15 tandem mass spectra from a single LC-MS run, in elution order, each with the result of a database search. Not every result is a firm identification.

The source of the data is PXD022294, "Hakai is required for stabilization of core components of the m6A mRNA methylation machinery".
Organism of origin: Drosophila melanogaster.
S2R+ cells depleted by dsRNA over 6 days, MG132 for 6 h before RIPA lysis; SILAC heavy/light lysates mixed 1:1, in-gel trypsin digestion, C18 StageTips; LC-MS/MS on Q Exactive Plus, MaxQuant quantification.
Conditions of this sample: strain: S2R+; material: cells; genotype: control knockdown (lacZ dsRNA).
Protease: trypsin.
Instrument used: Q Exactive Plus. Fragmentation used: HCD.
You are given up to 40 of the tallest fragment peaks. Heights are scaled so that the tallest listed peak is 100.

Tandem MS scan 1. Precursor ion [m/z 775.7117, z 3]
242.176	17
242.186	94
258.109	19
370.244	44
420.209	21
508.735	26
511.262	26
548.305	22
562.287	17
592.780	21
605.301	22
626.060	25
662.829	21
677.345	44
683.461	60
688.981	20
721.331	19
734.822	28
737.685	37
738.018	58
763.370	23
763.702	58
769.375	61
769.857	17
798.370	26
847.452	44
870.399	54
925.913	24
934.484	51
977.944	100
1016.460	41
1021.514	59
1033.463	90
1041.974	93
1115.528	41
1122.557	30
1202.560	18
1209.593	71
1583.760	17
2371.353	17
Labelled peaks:
mz,ion
242.19,b2
370.24,b3
420.21,y4
508.74,b10++
511.26,y10++
548.31,y5
592.78,b12-H2O++
605.30,y12++
677.35,y6
737.69,y22+++
738.02,y22+++ isotope
769.38,precursor-H2O+++
769.86,y15++
798.37,y16++
847.45,y8
870.40,y18++
925.91,y19-NH3++
934.48,y9
977.94,y20++
1016.46,b10
1021.51,y10
1033.46,y21-NH3++
1041.97,y21++
1115.53,b11
1122.56,y11
1202.56,b12
1209.59,y12
ID: LKQSQGSGDDVSTSSAVEKEGSK with an M+1 precursor
Probability: 0.99
Lower-ranked matches: nothing close
Molecular formula: C93H158N28O41

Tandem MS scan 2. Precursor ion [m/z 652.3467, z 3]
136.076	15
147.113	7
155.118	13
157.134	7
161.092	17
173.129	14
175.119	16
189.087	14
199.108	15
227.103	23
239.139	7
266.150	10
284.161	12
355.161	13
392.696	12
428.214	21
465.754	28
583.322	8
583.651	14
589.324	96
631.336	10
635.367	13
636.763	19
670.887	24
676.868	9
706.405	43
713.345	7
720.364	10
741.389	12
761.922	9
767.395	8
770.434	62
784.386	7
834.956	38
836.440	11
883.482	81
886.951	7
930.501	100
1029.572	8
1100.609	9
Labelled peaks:
mz,ion
175.12,y1
266.15,b2-H2O
284.16,b2
428.21,b4
465.75,y8++
713.35,b7
720.36,y6
784.39,b8
836.44,y17++
930.50,y8
1029.57,y9
1100.61,y10
ID: [Acetyl]-LQGSAVDAAAVPLSDSQKR
Probability: 0.85
Lower-ranked matches: something else (prob. 0.15)
Molecular formula: C82H139N25O30

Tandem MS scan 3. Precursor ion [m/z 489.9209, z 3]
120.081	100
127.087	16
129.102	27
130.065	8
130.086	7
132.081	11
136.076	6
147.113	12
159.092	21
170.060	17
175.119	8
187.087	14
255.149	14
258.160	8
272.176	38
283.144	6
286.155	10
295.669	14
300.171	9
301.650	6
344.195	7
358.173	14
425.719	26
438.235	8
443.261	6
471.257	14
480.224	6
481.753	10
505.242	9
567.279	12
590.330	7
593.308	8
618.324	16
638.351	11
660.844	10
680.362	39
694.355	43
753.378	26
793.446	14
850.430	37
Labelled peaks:
mz,ion
120.08,imm. F
129.10,y1-H2O
130.09,y1-NH3
147.11,y1
187.09,b2-H2O
358.17,GGKD internal
425.72,y8++
505.24,b5
590.33,a6
618.32,b6
638.35,y6
660.84,y13++
753.38,y7
850.43,y8
ID: FGGKDIPN[Deamidated]GSFSIK
Probability: 0.90
Lower-ranked matches: nothing close
Molecular formula: C67H102N16O21

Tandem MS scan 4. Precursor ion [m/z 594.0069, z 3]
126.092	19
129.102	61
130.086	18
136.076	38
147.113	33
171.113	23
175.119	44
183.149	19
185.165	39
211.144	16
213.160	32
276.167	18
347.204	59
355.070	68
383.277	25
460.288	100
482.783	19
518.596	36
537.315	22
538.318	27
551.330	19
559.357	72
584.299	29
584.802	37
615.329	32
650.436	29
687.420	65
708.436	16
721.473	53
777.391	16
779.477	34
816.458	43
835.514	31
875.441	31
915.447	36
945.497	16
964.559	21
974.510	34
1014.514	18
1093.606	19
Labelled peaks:
mz,ion
129.10,b2++
130.09,y1-NH3
147.11,y1
482.78,b8++
835.51,b7
964.56,b8
1093.61,b9
ID: KKPQKPQEEVTEIPK with an M+1 precursor
Probability: 0.60
Lower-ranked matches: something else (prob. 0.40)

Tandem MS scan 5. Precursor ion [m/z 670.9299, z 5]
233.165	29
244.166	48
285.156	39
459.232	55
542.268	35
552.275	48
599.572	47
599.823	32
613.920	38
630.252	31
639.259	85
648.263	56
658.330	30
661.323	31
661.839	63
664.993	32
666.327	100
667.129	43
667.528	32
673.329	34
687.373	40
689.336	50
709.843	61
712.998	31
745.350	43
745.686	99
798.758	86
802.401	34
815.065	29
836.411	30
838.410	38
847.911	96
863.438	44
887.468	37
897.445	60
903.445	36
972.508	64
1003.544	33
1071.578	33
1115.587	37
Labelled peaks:
mz,ion
459.23,b5
542.27,y4
552.28,y15+++
666.33,y12++
667.13,precursor-NH3^5
673.33,b19+++
689.34,y5
709.84,y13++
713.00,y19+++
745.35,y20+++
745.69,y20+++ isotope
836.41,y6
838.41,b25+++
847.91,b16++
897.45,b17++
1115.59,b11
ID: RSSGAPLSM[Oxidation]VLPHETDVHSPAAANAFFHETR with an M+2 precursor
Probability: 0.90
Lower-ranked matches: nothing close
Molecular formula: C145H222N44O46S

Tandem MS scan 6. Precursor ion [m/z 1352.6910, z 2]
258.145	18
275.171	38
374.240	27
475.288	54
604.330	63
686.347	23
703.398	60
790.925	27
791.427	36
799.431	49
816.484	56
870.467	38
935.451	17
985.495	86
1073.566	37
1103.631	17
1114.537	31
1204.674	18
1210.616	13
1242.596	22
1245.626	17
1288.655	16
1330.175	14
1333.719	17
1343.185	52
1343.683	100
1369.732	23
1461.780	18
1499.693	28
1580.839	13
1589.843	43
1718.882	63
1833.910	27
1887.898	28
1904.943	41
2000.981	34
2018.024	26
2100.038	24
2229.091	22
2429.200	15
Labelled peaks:
mz,ion
258.15,y2-NH3
275.17,y2
374.24,y3
475.29,y4
604.33,y5
686.35,b7
703.40,y6
799.43,b8
816.48,y7
870.47,b9
935.45,b19-H2O++
985.50,b10
1073.57,y20++
1103.63,y10
1114.54,b11
1204.67,y11
1242.60,b13
1245.63,y24++
1333.72,y12
1343.19,precursor-H2O++
1343.68,precursor-NH3++
1461.78,y13
1499.69,b15
1589.84,y15
1718.88,y16
1833.91,y17
1887.90,b19
1904.94,y18
2000.98,b20
2018.02,y19
2100.04,b21
2229.09,b22
2429.20,b24
ID: VNATGDKLADEGAQETSTVIVETVQK with an M+1 precursor
Probability: 0.99
Lower-ranked matches: nothing close
Molecular formula: C113H191N31O45

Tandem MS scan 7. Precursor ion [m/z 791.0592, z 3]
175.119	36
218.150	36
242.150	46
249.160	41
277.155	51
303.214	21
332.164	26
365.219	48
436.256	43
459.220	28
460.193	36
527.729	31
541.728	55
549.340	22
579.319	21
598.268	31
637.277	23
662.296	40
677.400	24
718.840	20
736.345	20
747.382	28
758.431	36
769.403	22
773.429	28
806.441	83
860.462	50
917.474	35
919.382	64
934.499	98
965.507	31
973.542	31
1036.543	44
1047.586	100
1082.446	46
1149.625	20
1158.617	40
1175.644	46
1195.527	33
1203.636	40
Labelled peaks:
mz,ion
218.15,y2
242.15,LQ internal
249.16,YL-CO internal
277.16,YL internal
365.22,y3
436.26,y4
460.19,b7++
541.73,b8++
549.34,y5
579.32,y10-H2O++
598.27,b9++
662.30,b10++
677.40,y6
718.84,b11++
806.44,y7
917.47,y8-NH3
919.38,b7
934.50,y8
1047.59,y9
1082.45,b8
1158.62,y10-NH3
1175.64,y10
1195.53,b9
ID: M[Oxidation]EQKEQEYLQLQEQLAFAK with an M+1 precursor
Probability: 0.99
Lower-ranked matches: nothing close
Molecular formula: C104H164N26O35S

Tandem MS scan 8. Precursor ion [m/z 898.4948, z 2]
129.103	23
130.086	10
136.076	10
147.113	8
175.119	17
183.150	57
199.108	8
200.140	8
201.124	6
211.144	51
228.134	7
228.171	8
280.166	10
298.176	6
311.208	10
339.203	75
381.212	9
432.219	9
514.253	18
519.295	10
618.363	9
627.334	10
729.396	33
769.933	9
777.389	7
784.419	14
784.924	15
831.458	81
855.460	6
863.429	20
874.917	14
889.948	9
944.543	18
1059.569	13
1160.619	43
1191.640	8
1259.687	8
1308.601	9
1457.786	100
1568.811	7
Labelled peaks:
mz,ion
129.10,y1-H2O
130.09,y1-NH3
147.11,y1
183.15,a2
199.11,PT internal
201.12,TV internal
211.14,b2
280.17,PTV-H2O internal
298.18,PTV internal
311.21,a3
339.20,b3
514.25,PTVTD internal
519.30,b5-H2O
618.36,b6-H2O
627.33,PTVTDI internal
729.40,y14++
784.42,y15-H2O++
784.92,y15-H2O++ isotope
831.46,y8
944.54,y9
1059.57,y10
1160.62,y11
1259.69,y12
1457.79,y14
1568.81,y15-NH3
ID: [Delta:H(2)C(2)]-ALQPTVTDIPSATQLSK
Probability: 0.85
Lower-ranked matches: something else (prob. 0.15)

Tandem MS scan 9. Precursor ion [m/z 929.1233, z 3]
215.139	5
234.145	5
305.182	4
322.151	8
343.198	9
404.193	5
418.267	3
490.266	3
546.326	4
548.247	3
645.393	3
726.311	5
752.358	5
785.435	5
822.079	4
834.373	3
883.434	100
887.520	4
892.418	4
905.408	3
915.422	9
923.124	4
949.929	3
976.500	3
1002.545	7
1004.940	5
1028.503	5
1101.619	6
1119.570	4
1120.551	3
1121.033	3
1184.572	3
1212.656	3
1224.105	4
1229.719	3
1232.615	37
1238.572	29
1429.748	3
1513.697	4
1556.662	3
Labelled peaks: nothing assigned
ID: not identified

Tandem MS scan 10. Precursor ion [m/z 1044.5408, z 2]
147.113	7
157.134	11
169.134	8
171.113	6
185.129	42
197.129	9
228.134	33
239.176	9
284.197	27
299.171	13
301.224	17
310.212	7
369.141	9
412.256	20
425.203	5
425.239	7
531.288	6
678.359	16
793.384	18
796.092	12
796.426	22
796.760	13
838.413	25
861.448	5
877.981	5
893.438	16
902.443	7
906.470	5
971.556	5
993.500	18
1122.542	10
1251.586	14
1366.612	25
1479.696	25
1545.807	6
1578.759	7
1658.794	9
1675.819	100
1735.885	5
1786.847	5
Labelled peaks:
mz,ion
147.11,y1
157.13,a2
169.13,PV-CO internal
171.11,AV internal
185.13,b2
197.13,PV internal
228.13,VQ internal
284.20,b3
299.17,AVQ internal
310.21,PVL internal
412.26,b4
425.24,PVLD internal
531.29,y5
678.36,y6
793.38,y7
838.41,y15++
893.44,y16-H2O++
902.44,y16++
906.47,y8
993.50,y9
1122.54,y10
1251.59,y11
1366.61,y12
1479.70,y13
1578.76,y14
1658.79,y15-NH3
1675.82,y15
1786.85,y16-NH3
ID: IAVQPVLDEESIDFNNGVK with an M+1 precursor
Probability: 0.99
Lower-ranked matches: nothing close
Molecular formula: C92H147N23O32

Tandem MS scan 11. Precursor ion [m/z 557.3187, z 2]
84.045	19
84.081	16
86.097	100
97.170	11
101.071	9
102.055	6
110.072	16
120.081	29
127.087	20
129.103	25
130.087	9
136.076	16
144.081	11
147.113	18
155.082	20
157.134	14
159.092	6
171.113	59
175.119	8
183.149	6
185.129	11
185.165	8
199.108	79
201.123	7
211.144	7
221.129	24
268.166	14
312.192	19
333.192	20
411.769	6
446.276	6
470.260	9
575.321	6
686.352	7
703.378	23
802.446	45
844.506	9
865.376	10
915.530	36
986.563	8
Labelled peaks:
mz,ion
84.05,imm. E-H2O
84.08,imm. K-NH3
86.10,imm. L/I
101.07,imm. Q
102.06,imm. E
129.10,y1-H2O
130.09,y1-NH3
147.11,y1
157.13,AL-CO internal
159.09,imm. W
171.11,a2
185.13,AL internal
199.11,b2
312.19,b3
333.19,y2
446.28,y3
470.26,LVQE internal
575.32,y4
686.35,y5-NH3
703.38,y5
802.45,y6
915.53,y7
986.56,y8
ID: [Delta:H(2)C(2)]-TALVQEIWK
Probability: 0.70
Lower-ranked matches: something else (prob. 0.30)

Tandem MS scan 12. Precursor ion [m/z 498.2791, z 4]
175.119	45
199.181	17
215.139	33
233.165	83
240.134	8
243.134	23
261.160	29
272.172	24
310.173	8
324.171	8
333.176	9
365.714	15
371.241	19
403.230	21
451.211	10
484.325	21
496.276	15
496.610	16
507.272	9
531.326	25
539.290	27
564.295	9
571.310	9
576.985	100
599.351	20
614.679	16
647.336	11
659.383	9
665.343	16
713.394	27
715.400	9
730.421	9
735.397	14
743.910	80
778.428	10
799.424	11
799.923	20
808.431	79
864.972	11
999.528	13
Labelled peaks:
mz,ion
175.12,y1
215.14,LE-CO internal
233.17,a2
243.13,LE internal
261.16,b2
365.71,y6++
403.23,y3
496.28,y13+++
496.61,y13+++ isotope
507.27,y9++
531.33,y4
539.29,y14+++
576.99,y15+++
614.68,y16+++
659.38,y5
713.39,y6-NH3
715.40,y12++
730.42,y6
735.40,y13-NH3++
743.91,y13++
799.42,y14-H2O++
799.92,y14-NH3++
808.43,y14++
864.97,y15++
ID: FLLEGFRLPGEAQKIDR with an M+1 precursor
Probability: 0.99
Lower-ranked matches: nothing close
Molecular formula: C91H145N25O25

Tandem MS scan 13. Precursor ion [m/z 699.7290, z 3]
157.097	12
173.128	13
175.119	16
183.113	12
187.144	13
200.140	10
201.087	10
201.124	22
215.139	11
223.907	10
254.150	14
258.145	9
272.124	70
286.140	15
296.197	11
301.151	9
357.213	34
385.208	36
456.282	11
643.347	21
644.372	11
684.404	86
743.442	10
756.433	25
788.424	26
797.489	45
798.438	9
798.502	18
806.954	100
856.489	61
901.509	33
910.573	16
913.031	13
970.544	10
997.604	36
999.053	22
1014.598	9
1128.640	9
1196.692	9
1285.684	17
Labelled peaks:
mz,ion
157.10,b2
173.13,VT-CO internal
183.11,VT-H2O internal
187.14,TI-CO internal
201.12,VT internal
215.14,TI internal
258.15,y2-NH3
272.12,b3
286.14,GDL internal
357.21,a4
385.21,b4
643.35,y11++
644.37,y5
743.44,y6
756.43,y13++
798.44,y14-NH3++
806.95,y14++
856.49,y15++
913.03,y16++
970.54,y17++
999.05,y18++
1285.68,y11
ID: VGDLVTIINDANKVQQLQK with an M+1 precursor
Probability: 0.99
Lower-ranked matches: nothing close
Molecular formula: C91H158N26O30

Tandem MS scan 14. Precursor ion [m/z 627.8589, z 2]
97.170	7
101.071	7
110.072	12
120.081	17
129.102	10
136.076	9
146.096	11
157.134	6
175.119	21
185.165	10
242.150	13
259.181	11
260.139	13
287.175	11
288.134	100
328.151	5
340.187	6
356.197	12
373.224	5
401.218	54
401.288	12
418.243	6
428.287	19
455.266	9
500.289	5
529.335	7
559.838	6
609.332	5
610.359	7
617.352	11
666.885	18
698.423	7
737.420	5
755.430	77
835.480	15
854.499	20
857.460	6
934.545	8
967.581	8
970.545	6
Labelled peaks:
mz,ion
120.08,imm. F
129.10,y1-H2O
146.10,a1
260.14,a2
288.13,b2
328.15,PET internal
373.22,a3
401.22,b3
428.29,y4
500.29,b4
529.34,y5
737.42,y7-H2O
755.43,y7
854.50,y8
967.58,y9
ID: [Delta:H(2)C(2)]-FNIVPETPLAK
Probability: 0.85
Lower-ranked matches: something else (prob. 0.15)

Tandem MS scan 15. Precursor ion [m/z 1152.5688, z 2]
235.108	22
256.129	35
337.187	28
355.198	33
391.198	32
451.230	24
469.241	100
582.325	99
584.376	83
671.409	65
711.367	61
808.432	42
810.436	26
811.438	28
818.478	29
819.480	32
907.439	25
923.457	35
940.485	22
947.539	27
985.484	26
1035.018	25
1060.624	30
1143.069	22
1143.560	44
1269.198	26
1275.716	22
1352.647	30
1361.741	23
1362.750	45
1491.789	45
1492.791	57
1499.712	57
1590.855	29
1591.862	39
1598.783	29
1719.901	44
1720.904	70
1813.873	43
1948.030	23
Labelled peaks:
mz,ion
235.11,b2
391.20,b4
808.43,y6
907.44,y15++
923.46,y7
985.48,y17++
1035.02,y18++
1143.07,precursor-H2O++
1143.56,precursor-NH3++
1352.65,y11
1499.71,y12
1598.78,y13
1813.87,y15
ID: SFVGVSQVFNSLDDYRENVK with an M+1 precursor
Probability: 0.90
Lower-ranked matches: nothing close
Molecular formula: C102H155N27O34